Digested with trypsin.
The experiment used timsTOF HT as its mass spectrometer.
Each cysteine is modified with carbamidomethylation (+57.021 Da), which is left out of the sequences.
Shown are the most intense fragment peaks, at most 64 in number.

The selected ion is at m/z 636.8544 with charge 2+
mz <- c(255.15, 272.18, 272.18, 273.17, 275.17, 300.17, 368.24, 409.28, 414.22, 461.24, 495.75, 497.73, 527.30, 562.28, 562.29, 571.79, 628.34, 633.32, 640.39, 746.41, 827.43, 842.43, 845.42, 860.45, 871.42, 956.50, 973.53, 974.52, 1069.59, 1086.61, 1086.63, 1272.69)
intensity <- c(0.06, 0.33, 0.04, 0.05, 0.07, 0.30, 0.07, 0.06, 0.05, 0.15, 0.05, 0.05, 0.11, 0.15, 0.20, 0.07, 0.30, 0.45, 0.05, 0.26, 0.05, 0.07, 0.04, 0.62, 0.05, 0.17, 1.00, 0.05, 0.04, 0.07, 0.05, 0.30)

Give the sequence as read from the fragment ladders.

Since the precursor at m/z 636.8544 has charge 2+, its neutral mass is 1271.694 Da.

y series | from C-terminus | start H2O + H+ (19.018):
y2 275.17: +256.15 = a gap (could be K + Q, in either order)
y? 461.24: +186.07 = a gap (could be W, or A + D, or E + G, in either order)
y? 562.28: +101.04 = T
y? 633.32: +71.04 = A
y? 746.41: +113.09 = L/I
y? 860.45: +114.04 = N
y? 973.53: +113.08 = L/I
y? 1086.61: +113.08 = L/I
End of the y ladder to MH+: 186.09 = W

The b-ion series, read from the N-terminus, with a start of 1.007 (one proton):
b2 300.17: +299.16 = a gap (could be L/I + W, in either order)
b4 527.30: +227.13 = a gap (could be A + R, or L/I + N, or Q + V, in either order)
b5 640.39: +113.09 = L/I

Together the steps give WLLNLAT(186.07 Da)(256.15 Da), with each open stretch written as its mass. Mass does not tell L from I, so L stands for either.

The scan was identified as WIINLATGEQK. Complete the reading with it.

Gap 186.07 -> GE (186.064)
Gap 256.15 -> QK (256.154)
Total: 1271.687 Da calculated, 1271.694 Da from the precursor.

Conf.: very strong
Interpreted peaks: 272.18: a2; 275.17: y2; 300.17: b2; 461.24: y4; 527.30: b4; 562.28: y5; 628.34: precursor-NH3++; 633.32: y6; 640.39: b5; 746.41: y7; 842.43: y8-H2O; 860.45: y8; 956.50: y9-NH3; 973.53: y9; 1069.59: y10-NH3; 1086.61: y10; 1272.69: precursor